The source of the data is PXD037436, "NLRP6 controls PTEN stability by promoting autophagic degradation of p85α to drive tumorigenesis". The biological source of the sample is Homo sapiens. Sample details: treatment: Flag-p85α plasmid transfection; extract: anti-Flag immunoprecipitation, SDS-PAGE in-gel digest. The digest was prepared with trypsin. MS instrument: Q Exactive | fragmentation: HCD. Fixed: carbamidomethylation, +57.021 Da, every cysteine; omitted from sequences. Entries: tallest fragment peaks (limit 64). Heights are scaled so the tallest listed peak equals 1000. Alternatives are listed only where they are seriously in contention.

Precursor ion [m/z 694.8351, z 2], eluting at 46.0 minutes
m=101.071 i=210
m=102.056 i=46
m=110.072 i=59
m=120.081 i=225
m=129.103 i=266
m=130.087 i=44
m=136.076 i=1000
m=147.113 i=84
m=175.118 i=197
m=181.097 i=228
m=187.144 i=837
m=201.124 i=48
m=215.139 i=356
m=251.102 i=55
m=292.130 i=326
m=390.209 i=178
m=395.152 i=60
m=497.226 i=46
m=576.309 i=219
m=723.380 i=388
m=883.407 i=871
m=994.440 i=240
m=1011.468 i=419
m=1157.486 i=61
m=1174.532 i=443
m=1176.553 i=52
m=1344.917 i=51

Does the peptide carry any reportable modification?
None to report.

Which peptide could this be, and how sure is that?
TLYQCFSVSQR
Certainty: 99%

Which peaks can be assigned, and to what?
y1 175.118, y3 390.209, y5 576.309, y6 723.380, y7 883.407, y8 1011.468, y9 1174.532, b2 215.139, y8-NH3 994.440, a2 187.144, int(YQ) 292.130, immonium Q 101.071, immonium F 120.081, immonium Y 136.076

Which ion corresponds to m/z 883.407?
m/z 883.407 is identified as y7, representing the last 7 residues (CFSVSQR), charge 1+.

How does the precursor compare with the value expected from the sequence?
Theoretical m/z 694.8350; mass error +0.2 ppm.